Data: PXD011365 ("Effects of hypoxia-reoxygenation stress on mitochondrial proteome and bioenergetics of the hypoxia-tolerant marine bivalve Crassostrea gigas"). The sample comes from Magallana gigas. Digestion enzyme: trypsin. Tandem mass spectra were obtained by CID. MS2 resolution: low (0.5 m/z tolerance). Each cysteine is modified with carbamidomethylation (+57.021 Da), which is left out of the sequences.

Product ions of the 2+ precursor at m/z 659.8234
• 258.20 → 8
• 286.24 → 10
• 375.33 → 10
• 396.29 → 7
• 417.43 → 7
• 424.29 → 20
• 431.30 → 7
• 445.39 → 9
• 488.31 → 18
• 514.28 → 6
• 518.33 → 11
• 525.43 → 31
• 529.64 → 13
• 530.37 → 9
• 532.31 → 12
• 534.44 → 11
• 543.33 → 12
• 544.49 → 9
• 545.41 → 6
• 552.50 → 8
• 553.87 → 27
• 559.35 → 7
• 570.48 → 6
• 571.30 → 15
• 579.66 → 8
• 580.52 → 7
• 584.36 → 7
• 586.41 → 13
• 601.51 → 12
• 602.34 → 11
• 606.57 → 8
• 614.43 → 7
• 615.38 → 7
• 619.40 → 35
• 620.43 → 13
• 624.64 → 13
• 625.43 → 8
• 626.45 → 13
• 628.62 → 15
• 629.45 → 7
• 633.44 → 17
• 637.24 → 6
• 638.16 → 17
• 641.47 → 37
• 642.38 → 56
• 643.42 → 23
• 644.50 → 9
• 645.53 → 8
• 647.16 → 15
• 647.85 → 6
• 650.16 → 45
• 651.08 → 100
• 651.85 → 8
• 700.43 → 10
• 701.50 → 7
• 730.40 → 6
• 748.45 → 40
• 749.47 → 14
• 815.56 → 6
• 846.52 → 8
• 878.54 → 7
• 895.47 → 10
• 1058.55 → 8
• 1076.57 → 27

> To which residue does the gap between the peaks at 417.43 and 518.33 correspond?
Measured gap 100.90 versus residue mass 101.05: a match to threonine (T).

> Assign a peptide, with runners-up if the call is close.
- [Gln->pyro-Glu]-QTGPGFETTNKR (secure, 99%)

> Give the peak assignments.
y2-NH3 at 286.24 | a5 at 396.29 | y3 at 417.43 | b5 at 424.29 | y4 at 518.33 | y9++ at 525.43 | y10++ at 553.87 | b6 at 571.30 | y5 at 619.40 | y5 M+1 at 620.43 | parent-H2O++ at 651.08 | b7 at 700.43 | y6-H2O at 730.40 | y6 at 748.45 | y6 M+1 at 749.47 | y7-NH3 at 878.54 | y7 at 895.47

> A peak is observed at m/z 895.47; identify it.
The peak at m/z 895.47 is y7: the last 7 residues (FETTNKR), charge 1+.